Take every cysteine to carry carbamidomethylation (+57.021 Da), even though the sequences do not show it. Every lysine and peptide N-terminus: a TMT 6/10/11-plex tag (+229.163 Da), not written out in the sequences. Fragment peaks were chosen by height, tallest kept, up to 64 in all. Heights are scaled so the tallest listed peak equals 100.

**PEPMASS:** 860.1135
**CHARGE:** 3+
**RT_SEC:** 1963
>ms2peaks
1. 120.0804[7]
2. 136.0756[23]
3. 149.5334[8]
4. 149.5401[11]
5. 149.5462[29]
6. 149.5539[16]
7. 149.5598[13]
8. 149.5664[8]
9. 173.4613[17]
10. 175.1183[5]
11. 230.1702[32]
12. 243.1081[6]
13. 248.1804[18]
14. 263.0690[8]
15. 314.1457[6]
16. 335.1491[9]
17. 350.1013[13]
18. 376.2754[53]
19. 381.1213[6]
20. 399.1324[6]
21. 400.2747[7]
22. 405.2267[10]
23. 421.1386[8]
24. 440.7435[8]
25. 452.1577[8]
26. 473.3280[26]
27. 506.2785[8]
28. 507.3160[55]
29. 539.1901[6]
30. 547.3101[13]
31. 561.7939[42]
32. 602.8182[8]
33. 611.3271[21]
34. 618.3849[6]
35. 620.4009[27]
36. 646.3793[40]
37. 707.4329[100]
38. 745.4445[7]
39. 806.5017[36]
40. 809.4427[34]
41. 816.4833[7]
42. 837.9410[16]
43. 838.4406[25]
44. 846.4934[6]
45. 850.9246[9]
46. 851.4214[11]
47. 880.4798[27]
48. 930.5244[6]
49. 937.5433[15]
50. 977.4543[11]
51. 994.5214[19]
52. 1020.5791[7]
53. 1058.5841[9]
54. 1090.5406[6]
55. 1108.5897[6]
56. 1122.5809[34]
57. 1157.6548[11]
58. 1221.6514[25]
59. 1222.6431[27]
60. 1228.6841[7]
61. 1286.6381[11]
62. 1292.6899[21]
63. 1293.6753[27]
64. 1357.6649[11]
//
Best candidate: GLM[Oxidation]VYANQVASDM[Oxidation]MVSLMK
Assignment confidence: very likely, 95%
Molecular formula: C105[13C]8H190N24[15N]2O33S4; Precursor error: +4.1 ppm; Share of listed intensity explained: 66%; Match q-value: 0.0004; Source protein: A-kinase anchor protein 4 (AKAP4, Q5JQC9); Precursor neutral mass: 2577.319 Da; Order not shown by the fragments: G1-L2, S11-M13
Explained peaks:
376.2754	y_1
507.3160	y_2
620.4009	y_3
707.4329	y_4
806.5017	y_5
937.5433	y_6
1286.6381	y_9
1357.6649	y_10
400.2747	b_2
547.3101	b_3
646.3793	b_4
809.4427	b_5
880.4798	b_6
994.5214	b_7
1122.5809	b_8
1221.6514	b_9
1292.6899	b_10
1020.5791	y_7-CH4SO
1222.6431	y_9-CH4SO
1293.6753	y_10-CH4SO
745.4445	b_5-CH4SO
816.4833	b_6-CH4SO
930.5244	b_7-CH4SO
1058.5841	b_8-CH4SO
1157.6548	b_9-CH4SO
1228.6841	b_10-CH4SO
618.3849	a_4
243.1081	int(NQ)
263.0690	int(DM[Oxidation])
314.1457	int(ANQ)
350.1013	int(SDM[Oxidation])
421.1386	int(ASDM[Oxidation])
136.0756	Y immonium
230.1702	whole tag

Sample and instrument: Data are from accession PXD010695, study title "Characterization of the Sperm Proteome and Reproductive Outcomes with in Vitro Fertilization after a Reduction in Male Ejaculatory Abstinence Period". Species of origin: Homo sapiens. Experimental condition: material: sperm from semen; clinical group: normal. Protease used: trypsin. Run on Orbitrap Fusion, fragmented with HCD.